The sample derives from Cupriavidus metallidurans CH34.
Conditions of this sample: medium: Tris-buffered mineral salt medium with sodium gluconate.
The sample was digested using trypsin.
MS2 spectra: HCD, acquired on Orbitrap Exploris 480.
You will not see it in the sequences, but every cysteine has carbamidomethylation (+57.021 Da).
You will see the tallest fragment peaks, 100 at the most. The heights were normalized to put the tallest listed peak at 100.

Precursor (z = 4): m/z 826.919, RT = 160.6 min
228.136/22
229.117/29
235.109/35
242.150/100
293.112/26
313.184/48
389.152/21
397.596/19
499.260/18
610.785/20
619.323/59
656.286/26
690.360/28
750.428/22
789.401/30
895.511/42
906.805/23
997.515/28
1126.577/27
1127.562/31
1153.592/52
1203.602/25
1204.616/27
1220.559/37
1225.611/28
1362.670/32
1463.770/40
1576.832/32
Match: LQAYEFFTGACLDLVLTHVEGIHAPFAER - 90%
Mods: only the fixed ones; Molecular formula: C152H226N38O43S; Monoisotopic mass: 3303.6387 Da; Backbone bonds with an ion: 10 of 28; Source protein: Glycolate oxidase subunit GlcD (glcD, Q1LMF7); Position in protein: 250-278; Species: Cupriavidus metallidurans; Precursor neutral mass: 3303.647 Da; Residues the ladder does not order: L1-Q2, Y4-F7, T8-V15, L16-T17, G21-H23, P25-R29
Peaks accounted for:
229.12	internal LD
242.15	b2
293.11	internal YE
313.18	b3
499.26	y9++
619.32	y5
690.36	y6
997.52	y9
1126.58	y10
1203.60	y22++
1225.61	y11
1362.67	y12
1576.83	y14